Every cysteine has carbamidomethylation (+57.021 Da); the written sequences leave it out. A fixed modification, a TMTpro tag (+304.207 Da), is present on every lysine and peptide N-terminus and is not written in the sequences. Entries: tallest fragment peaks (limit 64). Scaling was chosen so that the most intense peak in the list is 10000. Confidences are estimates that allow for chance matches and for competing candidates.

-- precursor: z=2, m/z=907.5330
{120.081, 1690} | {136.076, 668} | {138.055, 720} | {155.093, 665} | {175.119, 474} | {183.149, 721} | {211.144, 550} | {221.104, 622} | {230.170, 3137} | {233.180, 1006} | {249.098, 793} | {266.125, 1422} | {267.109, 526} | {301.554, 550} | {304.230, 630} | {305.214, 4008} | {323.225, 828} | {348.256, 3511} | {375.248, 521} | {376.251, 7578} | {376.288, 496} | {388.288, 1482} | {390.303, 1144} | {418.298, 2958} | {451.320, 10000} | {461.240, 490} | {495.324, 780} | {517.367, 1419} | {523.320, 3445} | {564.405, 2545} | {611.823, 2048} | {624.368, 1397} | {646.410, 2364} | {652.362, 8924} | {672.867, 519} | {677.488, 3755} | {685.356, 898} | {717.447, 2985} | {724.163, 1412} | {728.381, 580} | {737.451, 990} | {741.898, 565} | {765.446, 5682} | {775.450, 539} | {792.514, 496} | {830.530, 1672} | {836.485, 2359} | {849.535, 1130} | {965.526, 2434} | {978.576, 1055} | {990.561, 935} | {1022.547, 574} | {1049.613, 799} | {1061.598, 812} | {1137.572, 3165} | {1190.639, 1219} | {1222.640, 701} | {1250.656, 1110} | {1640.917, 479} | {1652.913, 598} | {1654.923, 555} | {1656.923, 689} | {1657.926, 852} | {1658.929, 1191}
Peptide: AFELAEGDLLK
Estimated confidence: 0.99
PTMs: only the fixed ones | Calculated mass: 1813.0482 Da | Precursor error: +1.8 ppm | Explained intensity: 61% | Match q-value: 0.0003 | Protein's organism: Rattus norvegicus
Fragment assignments: 120.081 (imm F), 305.214 (intact tag), 348.256 (a1), 376.251 (b1), 451.320 (y1), 461.240 (FELA internal), 495.324 (a2), 523.320 (b2), 564.405 (y2), 624.368 (a3), 652.362 (b3), 677.488 (y3), 737.451 (a4), 765.446 (b4), 792.514 (y4), 836.485 (b5), 849.535 (y5), 965.526 (b6), 978.576 (y6), 1022.547 (b7), 1049.613 (y7), 1137.572 (b8), 1250.656 (b9)

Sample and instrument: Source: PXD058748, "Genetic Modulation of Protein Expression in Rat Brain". Species of origin: Rattus norvegicus. Experimental condition: material: whole brain. Protease for the digest: trypsin. Instrument = Orbitrap Fusion; fragmentation = HCD.